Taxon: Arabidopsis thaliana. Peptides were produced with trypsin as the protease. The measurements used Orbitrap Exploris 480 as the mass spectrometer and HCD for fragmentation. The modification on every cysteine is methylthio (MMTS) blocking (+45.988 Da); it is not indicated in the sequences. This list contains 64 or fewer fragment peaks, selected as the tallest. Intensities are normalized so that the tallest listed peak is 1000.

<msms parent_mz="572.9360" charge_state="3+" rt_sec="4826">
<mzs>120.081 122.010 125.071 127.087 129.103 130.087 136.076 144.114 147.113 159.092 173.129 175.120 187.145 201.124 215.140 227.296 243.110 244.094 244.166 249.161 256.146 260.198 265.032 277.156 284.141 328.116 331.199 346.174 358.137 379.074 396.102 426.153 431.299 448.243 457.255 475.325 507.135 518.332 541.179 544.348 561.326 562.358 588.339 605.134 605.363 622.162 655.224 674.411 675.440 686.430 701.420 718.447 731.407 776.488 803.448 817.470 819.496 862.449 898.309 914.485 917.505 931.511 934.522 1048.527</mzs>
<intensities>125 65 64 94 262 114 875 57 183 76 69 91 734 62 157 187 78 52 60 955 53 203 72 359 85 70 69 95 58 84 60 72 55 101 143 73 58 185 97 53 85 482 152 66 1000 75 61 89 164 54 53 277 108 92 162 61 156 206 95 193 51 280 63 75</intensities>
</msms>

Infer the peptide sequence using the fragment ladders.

The uncharged mass of the precursor at m/z 572.9360 (3+) is 1715.786 Da.

For the y series, read from the C-terminus and start from water plus a proton (19.018):
y1 147.113: +128.095 = K
y2 260.198: +113.085 = L/I
y3 431.299: +171.101 = K(+43.01)
y4 518.332: +87.033 = S
y5 605.363: +87.031 = S
y6 718.447: +113.084 = L/I
y7 819.496: +101.049 = T
y8 934.522: +115.026 = D
From the last y ion to the whole peptide (MH+): 782.27 = a stretch of undetermined residues

b ions, from the N-terminus, starting at a proton (1.007):
b2 277.156: +276.149 = perhaps L/I + Y (order unknown)
b3 426.153: +148.997 = C(+45.99)
b4 541.179: +115.026 = D
b5 655.224: +114.045 = N
b7 898.309: +243.085 = perhaps D + Q, or E + N, or G + W (order unknown)

From b 655.224, y 934.522 and the neutral mass: 128.05 = Q

Partial sequence: <276.149>CDNQDTLSSK[Carbamyl]LK. L stands for leucine or isoleucine, which have the same mass.

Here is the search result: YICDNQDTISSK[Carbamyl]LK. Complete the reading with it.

276.149: YI, 276.147 by calculation
Calculated mass 1715.786 Da; observed 1715.786 Da.

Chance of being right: 0.90
Marked peaks: y1-H2O at 129.103, y1-NH3 at 130.087, Imm-Y at 136.076, y1 at 147.113, int IS-CO at 173.129, int TI-CO at 187.145, int IS at 201.124, int TI at 215.140, int NQ at 243.110, int QD at 244.094, a2 at 249.161, y2 at 260.198, int CD at 265.032, b2 at 277.156, int SSK[Carbamyl] at 346.174, int DNQ at 358.137, int CDN at 379.074, b3 at 426.153, y3 at 431.299, int CDNQ at 507.135, y4 at 518.332, b4 at 541.179, y5-NH3 at 588.339, y5 at 605.363, b5 at 655.224, y6-NH3 at 701.420, y6 at 718.447, y7 at 819.496, b7 at 898.309, y8-NH3 at 917.505, y8 at 934.522